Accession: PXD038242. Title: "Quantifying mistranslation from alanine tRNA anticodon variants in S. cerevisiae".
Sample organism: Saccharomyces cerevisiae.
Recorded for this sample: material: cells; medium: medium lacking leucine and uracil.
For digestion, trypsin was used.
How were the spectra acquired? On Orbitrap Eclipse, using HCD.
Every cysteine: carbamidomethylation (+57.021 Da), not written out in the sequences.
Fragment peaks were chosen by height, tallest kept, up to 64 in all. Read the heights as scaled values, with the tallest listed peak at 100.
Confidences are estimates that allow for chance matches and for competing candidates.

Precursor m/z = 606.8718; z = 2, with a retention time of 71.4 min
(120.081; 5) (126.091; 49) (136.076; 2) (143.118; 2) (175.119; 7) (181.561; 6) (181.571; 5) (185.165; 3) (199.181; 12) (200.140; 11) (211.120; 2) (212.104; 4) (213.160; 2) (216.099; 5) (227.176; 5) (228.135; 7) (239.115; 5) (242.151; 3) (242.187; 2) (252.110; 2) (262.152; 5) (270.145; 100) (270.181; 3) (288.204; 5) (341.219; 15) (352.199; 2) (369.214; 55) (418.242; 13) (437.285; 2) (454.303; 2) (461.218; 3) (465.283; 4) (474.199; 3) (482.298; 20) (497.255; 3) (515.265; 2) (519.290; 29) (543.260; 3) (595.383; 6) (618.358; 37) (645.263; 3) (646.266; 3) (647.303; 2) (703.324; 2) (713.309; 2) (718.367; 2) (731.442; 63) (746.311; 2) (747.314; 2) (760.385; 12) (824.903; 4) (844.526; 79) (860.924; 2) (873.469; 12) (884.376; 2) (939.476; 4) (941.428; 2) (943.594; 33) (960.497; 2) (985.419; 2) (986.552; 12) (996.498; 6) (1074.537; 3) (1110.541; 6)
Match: (ac)-GK(ac)VILVTGVSR
Assignment confidence: secure
PTMs: acetylation on the N-terminus and acetylation on K2 | Molecular formula: C54H97N15O16 | Theoretical neutral mass: 1211.7238 Da | Mass error: +4.3 ppm | Intensity explained: 76% | Bonds covered: 8 of 10 | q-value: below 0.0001 | Source protein: Uncharacterized oxidoreductase YIR035C (YIR035C, P40579) | Location: 2-12 | Species: Saccharomyces cerevisiae | Order not shown by the fragments: G1-K2, G8-V9
Fragment ions:
imm(K(ac)-NH3): 126.091
imm(K(ac)): 143.118
y1: 175.119
VI-CO internal: 185.165
IL-CO internal: 199.181
VI internal: 213.160
IL internal: 227.176
a2: 242.151
K(ac)V-CO internal: 242.187
y2: 262.152
b2: 270.145
K(ac)V internal: 270.181
a3: 341.219
b3: 369.214
y4: 418.242
a4: 454.303
b4: 482.298
y5: 519.290
b5: 595.383
y6: 618.358
y7: 731.442
y8: 844.526
y9: 943.594